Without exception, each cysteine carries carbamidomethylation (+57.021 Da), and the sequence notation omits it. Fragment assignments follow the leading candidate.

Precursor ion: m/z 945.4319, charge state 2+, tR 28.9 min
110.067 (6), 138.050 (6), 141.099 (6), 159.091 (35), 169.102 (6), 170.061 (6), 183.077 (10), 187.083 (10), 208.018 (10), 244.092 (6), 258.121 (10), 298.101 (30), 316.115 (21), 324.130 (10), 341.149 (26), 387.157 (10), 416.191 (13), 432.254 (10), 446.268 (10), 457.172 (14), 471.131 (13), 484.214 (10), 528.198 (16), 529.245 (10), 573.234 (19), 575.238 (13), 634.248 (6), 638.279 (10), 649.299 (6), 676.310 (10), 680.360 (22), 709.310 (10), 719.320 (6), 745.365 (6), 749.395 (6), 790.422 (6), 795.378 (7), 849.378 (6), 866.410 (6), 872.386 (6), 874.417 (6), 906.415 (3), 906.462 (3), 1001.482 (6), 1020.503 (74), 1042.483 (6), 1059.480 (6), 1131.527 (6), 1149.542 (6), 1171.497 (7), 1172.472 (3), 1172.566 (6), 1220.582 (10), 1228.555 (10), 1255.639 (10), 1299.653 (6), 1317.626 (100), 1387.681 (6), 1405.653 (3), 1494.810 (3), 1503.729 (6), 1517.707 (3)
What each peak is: 446.268 [y4]; 680.360 [y6 +AY]; 795.378 [y7 +D]; 1020.503 [y9 +PQ]; 1149.542 [y10 +E]; 1220.582 [y11 +A]; 1317.626 [y12 +P]; 1503.729 [y13 +W]; 316.115 [b3 +EAD]; 387.157 [b4 +A]; 573.234 [b5 +W]; 906.415 [y8-17]; 1131.527 [y10-18]; 872.386 [y16-17^2]; 183.077 [b2-18]; 298.101 [b3-18]; 244.092 [QD internal]; 341.149 [PQD internal]; 638.279 [PAEPQD internal]; 159.091 [Imm-W]
Proposed peptide: EADAWPAEPQDAYGLEK (very high)
Modifications: none; Calculated monoisotopic mass: 1888.8479 Da; Mass error: +0.7 ppm; Bond coverage: 9 of 16; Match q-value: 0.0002; Measured neutral mass: 1888.849 Da

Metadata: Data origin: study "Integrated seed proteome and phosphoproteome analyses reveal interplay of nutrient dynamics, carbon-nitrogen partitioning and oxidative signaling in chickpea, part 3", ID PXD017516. Sample species: Cicer arietinum. The sample: material: seed; extract: TiO2 phosphopeptide enrichment. Protein digestion was performed with trypsin. These spectra were measured on TripleTOF 6600.